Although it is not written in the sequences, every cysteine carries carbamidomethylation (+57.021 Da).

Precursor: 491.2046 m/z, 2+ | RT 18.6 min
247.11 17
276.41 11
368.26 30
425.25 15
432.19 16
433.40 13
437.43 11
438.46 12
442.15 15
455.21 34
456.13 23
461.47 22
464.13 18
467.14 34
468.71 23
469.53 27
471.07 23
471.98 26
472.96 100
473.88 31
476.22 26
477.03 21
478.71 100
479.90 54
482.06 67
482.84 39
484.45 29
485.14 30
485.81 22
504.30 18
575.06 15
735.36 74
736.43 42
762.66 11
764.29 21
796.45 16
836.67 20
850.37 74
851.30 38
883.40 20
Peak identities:
* 735.36 = y6+
* 368.26 = y6++
* 850.37 = y7+
* 247.11 = b2+
* 764.29 = b6+
* 482.06 = precursor-H2O++
* 736.43 = y6+ iso1
* 851.30 = y7+ iso1
Peptide call: MDCN[Deamidated]EIAK
Probability: 80%
Next best: nothing close
Neutral mass: 980.395 Da

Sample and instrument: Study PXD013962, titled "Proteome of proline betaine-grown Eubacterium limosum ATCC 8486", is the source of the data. In terms of species, the sample is from Eubacterium limosum. Conditions of this sample: strain: ATCC 8486; material: cells; medium: defined medium with 50 mM proline betaine; treatment: growth substrate proline betaine. Protease used: trypsin. Instrument = Orbitrap Fusion. The fragment scans are low resolution (about ±0.5 m/z).